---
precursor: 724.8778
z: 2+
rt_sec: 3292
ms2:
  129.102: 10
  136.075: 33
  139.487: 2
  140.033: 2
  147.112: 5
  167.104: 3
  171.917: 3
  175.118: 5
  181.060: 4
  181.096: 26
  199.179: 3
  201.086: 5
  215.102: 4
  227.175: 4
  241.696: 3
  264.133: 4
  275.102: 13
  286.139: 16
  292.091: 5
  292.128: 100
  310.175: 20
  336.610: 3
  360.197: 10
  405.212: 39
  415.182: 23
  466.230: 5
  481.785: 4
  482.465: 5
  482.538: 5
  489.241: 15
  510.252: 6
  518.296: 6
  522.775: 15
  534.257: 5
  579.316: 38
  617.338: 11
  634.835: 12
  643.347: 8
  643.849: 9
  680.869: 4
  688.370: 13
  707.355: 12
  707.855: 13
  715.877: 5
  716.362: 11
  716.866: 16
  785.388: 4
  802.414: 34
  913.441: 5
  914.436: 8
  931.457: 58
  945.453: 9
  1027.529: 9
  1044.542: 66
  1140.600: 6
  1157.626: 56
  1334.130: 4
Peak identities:
  175.118 y1
  360.197 y3
  489.241 y4
  617.338 y5
  688.370 y6
  802.414 y7
  931.457 y8
  466.230 y8 2+
  1044.542 y9
  522.775 y9 2+
  1157.626 y10
  579.316 y10 2+
  643.347 y11 2+
  292.128 b2
  405.212 b3
  518.296 b4
  785.388 y7-NH3
  913.441 y8-H2O
  914.436 y8-NH3
  1140.600 y10-NH3
  634.835 y11-NH3 2+
  275.102 b2-NH3
  264.133 a2
  715.877 precursor-H2O 2+
  716.362 precursor-NH3 2+
  199.179 int. IL-CO
  227.175 int. IL
  136.075 Imm-Y
  643.849 y11 2+ isotope
  716.866 precursor-NH3 2+ isotope
Assignment: YQILENAKENAR
Conf.: 99%
Theoretical neutral mass: 1447.7419 Da
Intensity explained: 75%
Bonds covered: 10 of 11
Protein: Glycosyl hydrolase family 65 central catalytic domain protein (CLOSTASPAR_01595, C0CX74)
Position in protein: 391-402
Taxon: [Clostridium] asparagiforme
Residues the ladder does not order: N10-A11

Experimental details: Peptides were produced with trypsin as the protease. For these measurements the instrument was Orbitrap Fusion.